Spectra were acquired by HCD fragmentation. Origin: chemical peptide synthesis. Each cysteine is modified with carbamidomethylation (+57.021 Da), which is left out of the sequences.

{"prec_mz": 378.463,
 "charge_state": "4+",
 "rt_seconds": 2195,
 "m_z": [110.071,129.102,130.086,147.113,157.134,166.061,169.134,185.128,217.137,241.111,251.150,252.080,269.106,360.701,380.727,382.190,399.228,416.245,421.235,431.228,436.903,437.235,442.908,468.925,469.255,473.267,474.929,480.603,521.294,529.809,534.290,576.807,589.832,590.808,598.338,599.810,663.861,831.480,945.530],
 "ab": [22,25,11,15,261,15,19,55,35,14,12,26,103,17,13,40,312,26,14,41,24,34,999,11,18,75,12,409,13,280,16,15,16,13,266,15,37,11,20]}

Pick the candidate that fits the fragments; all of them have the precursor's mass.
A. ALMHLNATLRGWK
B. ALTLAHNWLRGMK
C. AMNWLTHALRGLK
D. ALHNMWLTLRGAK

A, ALMHLNATLRGWK. Count of matched b and y ions: 14 for A, 5 for B, 2 for C and 5 for D.

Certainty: confident, 99%
Assignments: 442.908 [y(11)+++], 480.603 [y(12)+++], 399.228 [y(10)+++], 529.809 [y(9)++], 598.338 [y(10)++], 157.134 [a(2)], 269.106 [internal MH], 473.267 [y(8)++], 185.128 [b(2)], 382.190 [internal LMH], 663.861 [y(11)++], 416.245 [y(7)++], 129.102 [y(1)-H2O], 110.071 [imm(H)], 945.530 [y(8)], 360.701 [y(12)++++], 589.832 [b(11)++], 147.113 [y(1)], 241.111 [internal MH-CO], 380.727 [y(6)++], 521.294 [y(9)-NH3++], 251.150 [internal HL], 831.480 [y(7)], 130.086 [y(1)-NH3]